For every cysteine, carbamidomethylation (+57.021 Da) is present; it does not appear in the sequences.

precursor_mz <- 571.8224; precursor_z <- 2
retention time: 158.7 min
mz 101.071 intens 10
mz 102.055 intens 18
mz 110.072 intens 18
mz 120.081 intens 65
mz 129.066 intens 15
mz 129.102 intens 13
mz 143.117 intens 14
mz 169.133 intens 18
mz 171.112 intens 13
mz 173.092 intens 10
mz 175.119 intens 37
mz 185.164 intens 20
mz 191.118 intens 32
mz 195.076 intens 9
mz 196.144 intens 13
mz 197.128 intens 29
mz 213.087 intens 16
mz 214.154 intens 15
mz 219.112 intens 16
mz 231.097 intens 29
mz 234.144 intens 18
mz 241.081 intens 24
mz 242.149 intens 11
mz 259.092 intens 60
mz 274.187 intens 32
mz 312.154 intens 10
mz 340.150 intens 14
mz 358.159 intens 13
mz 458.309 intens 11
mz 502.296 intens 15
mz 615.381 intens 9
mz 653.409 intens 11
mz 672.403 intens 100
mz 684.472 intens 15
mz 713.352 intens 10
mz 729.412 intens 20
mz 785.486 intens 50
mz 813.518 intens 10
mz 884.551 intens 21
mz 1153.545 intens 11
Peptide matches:
1. EEVIGLVEVR, 99%
Formula: C50H87N13O17
Theoretical neutral mass: 1141.6343 Da
Cleavages seen: 7 of 9
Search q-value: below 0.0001
Source protein: Translation initiation factor IF-2 (infB, Q7WHG2)
Protein positions: 900-909
Taxon: Bordetella bronchiseptica
Residues whose order the peaks leave open: V7-E8
Peak assignments: y6 = 672.403, b2 = 259.092, y7 = 785.486, y1 = 175.119, y2 = 274.187, a2 = 231.097, b2-H2O = 241.081, y8 = 884.551, a1 = 102.055, y4 = 502.296, b3-H2O = 340.150, internal-IG-CO = 143.117, internal-IG = 171.112, b3 = 358.159, y5 = 615.381

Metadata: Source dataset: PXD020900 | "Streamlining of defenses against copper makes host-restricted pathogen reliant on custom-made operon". The sample is from Bordetella bronchiseptica. Recorded for this sample: material: cells; medium: Stainer-Scholte medium. Cleaved with trypsin. The instrument used was Q Exactive.